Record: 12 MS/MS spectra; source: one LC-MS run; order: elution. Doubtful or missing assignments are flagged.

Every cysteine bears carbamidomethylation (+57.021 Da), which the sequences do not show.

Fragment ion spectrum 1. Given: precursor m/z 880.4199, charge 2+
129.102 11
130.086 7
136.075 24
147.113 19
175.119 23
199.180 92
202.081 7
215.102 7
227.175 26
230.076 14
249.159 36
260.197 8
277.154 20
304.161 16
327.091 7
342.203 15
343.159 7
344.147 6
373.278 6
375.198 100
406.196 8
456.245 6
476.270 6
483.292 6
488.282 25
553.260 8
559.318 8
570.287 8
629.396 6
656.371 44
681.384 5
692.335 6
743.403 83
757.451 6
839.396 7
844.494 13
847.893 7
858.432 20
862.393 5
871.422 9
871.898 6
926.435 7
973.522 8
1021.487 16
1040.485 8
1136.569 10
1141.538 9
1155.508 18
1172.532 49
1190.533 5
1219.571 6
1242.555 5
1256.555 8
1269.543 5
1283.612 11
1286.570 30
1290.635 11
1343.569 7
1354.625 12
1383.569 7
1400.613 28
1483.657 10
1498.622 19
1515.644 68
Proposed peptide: YLEAM[Oxidation]M[Dioxidation]ESQQQLIK
Posterior probability: 90%
Other contenders: none in contention
Modifications: oxidation on M5 and dioxidation on M6; Calculated mass: 1758.8168 Da; Precursor mass error: +4.8 ppm; Share of listed intensity explained: 23%; Cleavages seen: 11 of 13; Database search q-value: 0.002
Assigned peaks: 129.102: y1-H2O, 130.086: y1-NH3, 136.075: Imm-Y, 147.113: y1, 249.159: a2, 260.197: y2, 277.154: b2, 373.278: y3, 406.196: b3, 483.292: internal-QQLI, 629.396: y5, 757.451: y6, 844.494: y7, 871.422: precursor-H2O²⁺, 871.898: precursor-NH3²⁺, 973.522: y8, 1136.569: y9, 1283.612: y10, 1290.635: y11-CH4SO, 1354.625: y11, 1483.657: y12

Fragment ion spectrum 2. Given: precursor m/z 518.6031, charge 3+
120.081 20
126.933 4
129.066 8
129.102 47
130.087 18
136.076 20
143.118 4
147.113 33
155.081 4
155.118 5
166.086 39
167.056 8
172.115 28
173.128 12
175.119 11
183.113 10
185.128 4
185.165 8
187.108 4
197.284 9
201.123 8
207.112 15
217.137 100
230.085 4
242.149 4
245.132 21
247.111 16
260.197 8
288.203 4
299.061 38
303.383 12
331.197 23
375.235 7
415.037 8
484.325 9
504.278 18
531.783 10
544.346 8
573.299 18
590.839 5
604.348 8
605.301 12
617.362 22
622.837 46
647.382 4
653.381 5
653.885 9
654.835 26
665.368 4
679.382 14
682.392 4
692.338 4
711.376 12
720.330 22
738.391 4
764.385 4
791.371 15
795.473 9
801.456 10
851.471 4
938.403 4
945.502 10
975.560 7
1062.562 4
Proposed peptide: MIVM[Oxidation]GSKMDGNLLK isolated at M+1
Posterior probability: 98%
Other contenders: none in contention
Modifications: oxidation on M4; Calculated mass: 1551.7823 Da; Share of listed intensity explained: 42%; Cleavages seen: 7 of 13; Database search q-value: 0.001
Assigned peaks: 129.102: y1-H2O, 130.087: y1-NH3, 147.113: y1, 217.137: a2, 245.132: b2, 260.197: y2, 531.783: y10²⁺, 544.346: y5, 573.299: y11-CH4SO²⁺, 605.301: y11²⁺, 622.837: y12-CH4SO²⁺, 654.835: y12²⁺, 679.382: y13-CH4SO²⁺, 711.376: y13²⁺, 1062.562: y10

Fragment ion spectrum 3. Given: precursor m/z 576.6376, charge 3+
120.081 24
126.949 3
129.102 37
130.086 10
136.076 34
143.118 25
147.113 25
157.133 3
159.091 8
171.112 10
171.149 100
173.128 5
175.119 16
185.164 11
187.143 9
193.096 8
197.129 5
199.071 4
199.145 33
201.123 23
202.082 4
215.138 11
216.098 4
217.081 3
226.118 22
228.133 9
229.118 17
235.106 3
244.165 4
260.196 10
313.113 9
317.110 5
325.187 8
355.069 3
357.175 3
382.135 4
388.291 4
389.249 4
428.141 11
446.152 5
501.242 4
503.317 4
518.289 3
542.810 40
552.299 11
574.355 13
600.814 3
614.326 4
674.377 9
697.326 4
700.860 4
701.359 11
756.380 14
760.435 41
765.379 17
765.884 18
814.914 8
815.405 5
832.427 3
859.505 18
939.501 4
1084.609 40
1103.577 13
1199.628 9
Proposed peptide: VVESNDPQVWADKIK
Posterior probability: 99%
Other contenders: none in contention
Modifications: none; Calculated mass: 1726.8890 Da; Precursor mass error: +1.1 ppm; Share of listed intensity explained: 67%; Cleavages seen: 12 of 14; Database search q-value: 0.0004; Specificity: one end was not made by the enzyme
Assigned peaks: 129.102: y1-H2O, 130.086: y1-NH3, 147.113: y1, 159.091: Imm-W, 171.149: a2, 199.071: internal-ES-H2O, 199.145: b2, 201.123: internal-VE-CO, 202.082: internal-SN, 217.081: internal-ES, 226.118: internal-PQ, 228.133: internal-QV, 229.118: internal-VE, 260.196: y2, 317.110: internal-SND, 325.187: internal-PQV, 388.291: y3, 446.152: internal-ESND, 501.242: internal-WADK, 503.317: y4, 542.810: y9²⁺, 574.355: y5, 697.326: internal-PQVWAD, 700.860: y12²⁺, 756.380: y13-H2O²⁺, 760.435: y6, 765.379: y13²⁺, 765.884: y13²⁺+i, 814.914: y14²⁺, 859.505: y7, 1084.609: y9, 1199.628: y10

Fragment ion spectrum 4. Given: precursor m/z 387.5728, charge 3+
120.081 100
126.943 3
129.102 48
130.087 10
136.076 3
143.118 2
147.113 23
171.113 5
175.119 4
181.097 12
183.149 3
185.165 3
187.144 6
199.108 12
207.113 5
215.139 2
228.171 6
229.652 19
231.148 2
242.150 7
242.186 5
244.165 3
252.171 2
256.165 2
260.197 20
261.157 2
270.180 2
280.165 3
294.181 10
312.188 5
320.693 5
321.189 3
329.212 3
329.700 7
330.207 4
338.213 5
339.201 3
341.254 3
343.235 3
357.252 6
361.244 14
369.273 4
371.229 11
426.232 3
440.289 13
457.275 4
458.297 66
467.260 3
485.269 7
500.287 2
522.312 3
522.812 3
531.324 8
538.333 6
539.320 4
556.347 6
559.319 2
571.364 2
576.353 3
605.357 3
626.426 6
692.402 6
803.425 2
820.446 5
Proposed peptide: VKIQSFPTLK
Posterior probability: 99%
Other contenders: none in contention
Modifications: none; Calculated mass: 1159.6965 Da; Precursor mass error: +0.1 ppm; Share of listed intensity explained: 78%; Cleavages seen: 9 of 9; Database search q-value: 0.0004; Specificity: one end was not made by the enzyme
Assigned peaks: 120.081: Imm-F, 129.102: y1-H2O, 130.087: y1-NH3, 147.113: y1, 171.113: internal-PT-CO, 181.097: internal-PT-H2O, 187.144: internal-TL-CO, 199.108: internal-PT, 215.139: internal-TL, 228.171: b2, 229.652: y4²⁺, 242.150: internal-IQ, 242.186: y2-H2O, 260.197: y2, 294.181: y5-H2O²⁺, 341.254: b3, 343.235: y3-H2O, 361.244: y3, 440.289: y4-H2O, 457.275: internal-KIQS, 458.297: y4, 522.312: y9-H2O²⁺, 522.812: y9-NH3²⁺, 531.324: y9²⁺, 538.333: b5-H2O, 539.320: b5-NH3, 556.347: b5, 605.357: y5, 692.402: y6, 803.425: y7-NH3, 820.446: y7

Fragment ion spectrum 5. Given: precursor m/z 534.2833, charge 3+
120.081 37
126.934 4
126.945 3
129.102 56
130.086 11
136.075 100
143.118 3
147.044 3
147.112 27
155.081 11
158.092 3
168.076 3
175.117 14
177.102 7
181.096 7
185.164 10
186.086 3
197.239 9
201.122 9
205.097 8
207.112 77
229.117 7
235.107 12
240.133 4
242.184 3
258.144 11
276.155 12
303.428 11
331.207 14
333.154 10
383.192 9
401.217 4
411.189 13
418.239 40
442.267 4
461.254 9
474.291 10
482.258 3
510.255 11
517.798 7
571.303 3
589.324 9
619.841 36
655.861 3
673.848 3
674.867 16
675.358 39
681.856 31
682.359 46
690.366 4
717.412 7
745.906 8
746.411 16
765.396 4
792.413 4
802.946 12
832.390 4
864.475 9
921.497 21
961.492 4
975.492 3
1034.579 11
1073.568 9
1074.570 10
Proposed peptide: AYQGFLGFKDVVEK
Posterior probability: 75%
Other contenders: none in contention
Assigned peaks: 120.081: Imm-F, 129.102: y1-H2O, 130.086: y1-NH3, 136.075: Imm-Y, 147.112: y1, 158.092: internal-QG-CO, 177.102: internal-GF-CO, 186.086: internal-QG, 201.122: internal-VE-CO, 205.097: internal-GF, 207.112: a2, 229.117: internal-VE, 235.107: b2, 258.144: y2-H2O, 276.155: y2, 333.154: internal-QGF, 442.267: internal-KDVV, 461.254: y8²⁺, 474.291: y4, 517.798: y9²⁺, 571.303: y5-H2O, 589.324: y5, 619.841: y11²⁺, 674.867: y12-H2O²⁺, 675.358: y12-NH3²⁺, 717.412: y6, 765.396: y13²⁺, 864.475: y7, 921.497: y8, 1034.579: y9

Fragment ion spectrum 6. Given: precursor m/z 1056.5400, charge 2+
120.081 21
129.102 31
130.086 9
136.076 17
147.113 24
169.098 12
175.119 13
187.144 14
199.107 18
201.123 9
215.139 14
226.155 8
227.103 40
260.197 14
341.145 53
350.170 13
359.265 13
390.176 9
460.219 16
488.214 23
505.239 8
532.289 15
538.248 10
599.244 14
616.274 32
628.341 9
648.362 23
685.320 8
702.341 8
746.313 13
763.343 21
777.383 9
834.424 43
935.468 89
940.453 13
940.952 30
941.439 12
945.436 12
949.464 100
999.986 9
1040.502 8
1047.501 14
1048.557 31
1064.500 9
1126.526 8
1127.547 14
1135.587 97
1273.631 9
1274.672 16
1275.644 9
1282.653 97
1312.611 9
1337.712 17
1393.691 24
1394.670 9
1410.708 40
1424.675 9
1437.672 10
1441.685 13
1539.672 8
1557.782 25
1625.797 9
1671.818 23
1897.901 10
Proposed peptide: LTPENFQFSITGESSDVLK
Posterior probability: 90%
Other contenders: none in contention
Modifications: none; Calculated mass: 2111.0423 Da; Precursor mass error: +11.0 ppm; Share of listed intensity explained: 76%; Cleavages seen: 14 of 18; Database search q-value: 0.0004
Assigned peaks: 120.081: Imm-F, 129.102: y1-H2O, 130.086: y1-NH3, 147.113: y1, 187.144: a2, 199.107: internal-TP, 201.123: internal-SI, 215.139: b2, 227.103: internal-PE, 260.197: y2, 341.145: internal-PEN, 359.265: y3, 390.176: internal-NFQ, 488.214: internal-PENF, 538.248: b5-NH3, 616.274: internal-PENFQ, 648.362: y6, 685.320: b6-NH3, 702.341: b6, 763.343: internal-PENFQF, 834.424: y8, 935.468: y9, 940.453: y17-H2O²⁺, 940.952: y17-NH3²⁺, 949.464: y17²⁺, 999.986: y18²⁺, 1048.557: y10, 1064.500: b9, 1135.587: y11, 1282.653: y12, 1393.691: y13-NH3, 1410.708: y13, 1557.782: y14, 1671.818: y15, 1897.901: y17

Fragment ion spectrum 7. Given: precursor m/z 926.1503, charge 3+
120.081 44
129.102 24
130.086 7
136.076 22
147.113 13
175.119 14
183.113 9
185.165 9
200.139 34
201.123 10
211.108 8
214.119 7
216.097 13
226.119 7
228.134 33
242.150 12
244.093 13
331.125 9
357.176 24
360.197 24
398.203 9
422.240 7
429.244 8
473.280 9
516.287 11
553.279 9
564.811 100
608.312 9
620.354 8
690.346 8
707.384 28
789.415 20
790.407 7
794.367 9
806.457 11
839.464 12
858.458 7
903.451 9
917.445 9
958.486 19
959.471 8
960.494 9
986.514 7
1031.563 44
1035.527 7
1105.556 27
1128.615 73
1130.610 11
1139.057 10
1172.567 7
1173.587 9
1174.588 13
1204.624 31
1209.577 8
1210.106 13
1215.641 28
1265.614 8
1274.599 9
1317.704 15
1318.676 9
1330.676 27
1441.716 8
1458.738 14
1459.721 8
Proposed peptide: NTTVGKDELFVIQDSPPQVSFIGQR isolated at M+1
Posterior probability: 98%
Other contenders: none in contention
Modifications: none; Calculated mass: 2774.4239 Da; Share of listed intensity explained: 72%; Cleavages seen: 15 of 24; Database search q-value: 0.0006
Assigned peaks: 120.081: Imm-F, 175.119: y1, 183.113: internal-TV-H2O, 200.139: internal-QV-CO, 201.123: internal-TV, 216.097: b2, 226.119: internal-PQ, 228.134: internal-QV, 242.150: internal-IQ, 244.093: internal-QD, 331.125: internal-QDS, 357.176: internal-IQD, 360.197: y3, 398.203: b4-H2O, 422.240: internal-PPQV, 473.280: y4, 516.287: y9²⁺, 553.279: b10²⁺, 564.811: y10²⁺, 620.354: y5, 690.346: y6-NH3, 707.384: y6, 789.415: y7-NH3, 806.457: y7, 958.486: b9, 1031.563: y9, 1105.556: b10, 1128.615: y10, 1204.624: b11, 1215.641: y11, 1317.704: b12, 1330.676: y12, 1441.716: y13-NH3, 1458.738: y13

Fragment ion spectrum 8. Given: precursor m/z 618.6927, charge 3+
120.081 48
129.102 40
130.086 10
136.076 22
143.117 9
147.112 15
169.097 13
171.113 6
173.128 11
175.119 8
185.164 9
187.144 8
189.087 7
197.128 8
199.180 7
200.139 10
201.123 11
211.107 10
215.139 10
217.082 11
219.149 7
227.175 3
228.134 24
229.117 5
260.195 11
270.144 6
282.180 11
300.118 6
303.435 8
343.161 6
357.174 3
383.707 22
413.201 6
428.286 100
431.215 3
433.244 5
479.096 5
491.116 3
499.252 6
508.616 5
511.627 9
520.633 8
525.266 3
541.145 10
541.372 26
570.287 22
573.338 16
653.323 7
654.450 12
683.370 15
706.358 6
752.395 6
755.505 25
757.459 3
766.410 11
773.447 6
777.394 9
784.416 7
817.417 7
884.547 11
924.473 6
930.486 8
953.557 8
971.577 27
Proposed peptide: VQEAAAITVTN[Deamidated]TLIPALK
Posterior probability: 90%
Other contenders: none in contention
Modifications: deamidation on N11; Calculated mass: 1853.0510 Da; Precursor mass error: +2.9 ppm; Share of listed intensity explained: 62%; Cleavages seen: 13 of 17
Assigned peaks: 129.102: y1-H2O, 130.086: y1-NH3, 147.112: y1, 169.097: internal-PA, 173.128: internal-TV-CO, 187.144: internal-IT-CO, 189.087: internal-TN[Deamidated]-CO, 197.128: internal-IT-H2O, 199.180: internal-LI-CO, 200.139: a2, 201.123: internal-TV, 211.107: b2-NH3, 215.139: internal-IT, 217.082: internal-TN[Deamidated], 227.175: internal-LI, 228.134: b2, 260.195: y2, 282.180: internal-IPA, 343.161: internal-EAAA, 357.174: b3, 428.286: y4, 431.215: internal-TN[Deamidated]TL, 499.252: b5, 541.372: y5, 570.287: b6, 654.450: y6, 683.370: b7, 755.505: y7, 766.410: b8-H2O, 784.416: b8, 953.557: y9-H2O, 971.577: y9

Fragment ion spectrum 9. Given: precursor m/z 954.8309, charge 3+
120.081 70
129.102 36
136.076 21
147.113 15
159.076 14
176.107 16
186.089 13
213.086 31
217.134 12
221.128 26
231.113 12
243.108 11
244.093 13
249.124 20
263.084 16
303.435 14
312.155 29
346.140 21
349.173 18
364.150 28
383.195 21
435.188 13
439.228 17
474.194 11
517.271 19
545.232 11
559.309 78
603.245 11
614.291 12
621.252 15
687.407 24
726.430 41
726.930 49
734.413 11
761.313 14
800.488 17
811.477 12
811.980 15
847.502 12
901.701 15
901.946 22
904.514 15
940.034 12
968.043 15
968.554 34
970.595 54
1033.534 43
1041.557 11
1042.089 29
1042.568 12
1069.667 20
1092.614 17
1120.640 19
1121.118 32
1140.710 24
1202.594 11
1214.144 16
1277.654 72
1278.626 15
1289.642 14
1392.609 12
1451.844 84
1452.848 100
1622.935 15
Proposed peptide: FTDAGEGTFGAN[Deamidated]AGLPDVAVGLLKPISDK isolated at M+1
Posterior probability: 90%
Other contenders: none in contention
Modifications: deamidation on N12; Calculated mass: 2860.4495 Da; Share of listed intensity explained: 71%; Cleavages seen: 19 of 28
Assigned peaks: 120.081: Imm-F, 129.102: y1-H2O, 147.113: y1, 159.076: internal-GT, 213.086: internal-PD, 221.128: a2, 231.113: b2-H2O, 244.093: internal-DAG, 249.124: b2, 312.155: internal-PDV, 346.140: b3-H2O, 349.173: y3, 364.150: b3, 383.195: internal-GLPD, 435.188: b4, 474.194: b5-H2O, 559.309: y5, 603.245: b6-H2O, 621.252: b6, 687.407: y6, 726.430: y14²⁺, 726.930: y14²⁺+i, 761.313: b8-H2O, 800.488: y7, 811.477: y16²⁺, 811.980: y16²⁺+i, 904.514: y18²⁺, 940.034: y19²⁺, 968.554: y20²⁺, 970.595: y9, 1042.089: y21²⁺, 1069.667: y10, 1092.614: y22²⁺, 1121.118: y23²⁺, 1140.710: y11, 1214.144: y25²⁺, 1392.609: b15-H2O, 1451.844: y14, 1452.848: y14+i

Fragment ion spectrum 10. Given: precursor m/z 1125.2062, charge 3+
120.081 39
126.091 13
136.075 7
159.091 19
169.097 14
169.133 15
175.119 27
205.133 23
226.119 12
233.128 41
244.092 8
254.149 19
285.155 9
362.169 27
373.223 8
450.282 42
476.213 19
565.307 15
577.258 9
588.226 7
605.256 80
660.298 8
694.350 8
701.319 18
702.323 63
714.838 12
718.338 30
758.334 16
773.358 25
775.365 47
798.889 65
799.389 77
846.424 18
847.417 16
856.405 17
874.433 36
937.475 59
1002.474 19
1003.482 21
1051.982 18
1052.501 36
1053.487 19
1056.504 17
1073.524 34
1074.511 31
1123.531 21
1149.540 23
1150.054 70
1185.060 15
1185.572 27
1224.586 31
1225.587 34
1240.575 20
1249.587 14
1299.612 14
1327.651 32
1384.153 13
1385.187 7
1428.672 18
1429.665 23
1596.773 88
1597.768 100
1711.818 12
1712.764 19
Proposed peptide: AFEEELGVQAPVGFWDPVGYTRDGDLETFK isolated at M+1
Posterior probability: 60%
Other contenders: none in contention
Assigned peaks: 120.081: Imm-F, 136.075: Imm-Y, 159.091: Imm-W, 254.149: internal-PVG, 285.155: internal-GVQ, 588.226: b5-H2O, 701.319: b6-H2O, 702.323: internal-PVGFWD, 758.334: b7-H2O, 799.389: y14²⁺, 1003.482: b9, 1051.982: y18²⁺, 1056.504: b10-H2O, 1074.511: b10, 1150.054: y20²⁺, 1185.572: y21²⁺, 1240.575: y22-H2O²⁺, 1249.587: y22²⁺, 1327.651: b13, 1597.768: y14

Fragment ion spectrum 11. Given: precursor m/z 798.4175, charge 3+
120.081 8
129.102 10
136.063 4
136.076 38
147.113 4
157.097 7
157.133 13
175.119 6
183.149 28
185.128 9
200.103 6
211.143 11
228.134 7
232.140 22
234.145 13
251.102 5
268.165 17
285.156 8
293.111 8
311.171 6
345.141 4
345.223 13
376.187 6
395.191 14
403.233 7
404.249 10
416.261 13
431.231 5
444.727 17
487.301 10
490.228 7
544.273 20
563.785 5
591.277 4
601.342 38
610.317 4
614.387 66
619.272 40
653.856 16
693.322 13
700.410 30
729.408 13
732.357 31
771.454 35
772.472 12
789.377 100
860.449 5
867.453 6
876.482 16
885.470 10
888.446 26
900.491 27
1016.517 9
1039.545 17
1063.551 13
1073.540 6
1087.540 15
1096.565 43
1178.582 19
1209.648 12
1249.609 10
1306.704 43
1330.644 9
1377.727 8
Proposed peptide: AIGSVDSKGVASAADYEAVNAALGR isolated at M+1
Posterior probability: 90%
Other contenders: none in contention
Modifications: none; Calculated mass: 2391.2030 Da; Share of listed intensity explained: 30%; Cleavages seen: 13 of 24; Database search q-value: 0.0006
Assigned peaks: 136.076: Imm-Y, 157.133: a2, 175.119: y1, 185.128: b2, 228.134: internal-GVA, 232.140: y2, 285.156: internal-AVN, 311.171: b4-H2O, 345.141: internal-SAAD, 345.223: y3, 416.261: y4, 487.301: y5, 601.342: y6, 700.410: y7, 771.454: y8, 900.491: y9, 1063.551: y10, 1178.582: y11, 1249.609: y12

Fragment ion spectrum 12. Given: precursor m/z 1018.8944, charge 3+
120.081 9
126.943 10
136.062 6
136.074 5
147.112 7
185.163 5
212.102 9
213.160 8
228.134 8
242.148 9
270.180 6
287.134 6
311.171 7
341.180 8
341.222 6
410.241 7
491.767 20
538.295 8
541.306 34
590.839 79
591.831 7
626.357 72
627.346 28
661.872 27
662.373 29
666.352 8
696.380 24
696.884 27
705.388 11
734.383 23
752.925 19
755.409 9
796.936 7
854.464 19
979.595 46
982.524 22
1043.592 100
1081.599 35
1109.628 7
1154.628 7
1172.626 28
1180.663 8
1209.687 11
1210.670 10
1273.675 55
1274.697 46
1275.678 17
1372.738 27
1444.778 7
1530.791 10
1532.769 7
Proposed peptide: VIGAASQGAVGAVVAASLSAVTEPLVNNM[Oxidation]LVK isolated at M+2
Posterior probability: 99%
Other contenders: none in contention
Modifications: oxidation on M29; Calculated mass: 3051.6638 Da; Share of listed intensity explained: 44%; Cleavages seen: 16 of 31; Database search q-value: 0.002
Assigned peaks: 147.112: y1, 185.163: a2, 213.160: b2, 228.134: internal-GAV, 242.148: internal-IGA, 270.180: b3, 287.134: internal-ASQ, 341.222: b4, 538.295: internal-PLVNN, 627.346: b7, 666.352: b8-H2O, 734.383: y6, 755.409: b9, 854.464: b10, 982.524: b12, 1043.592: y9, 1081.599: b13, 1154.628: y10-H2O, 1172.626: y10, 1180.663: b14, 1273.675: y11, 1372.738: y12, 1530.791: y14

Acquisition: The peptides come from proteins digested with trypsin. Frag. method: HCD.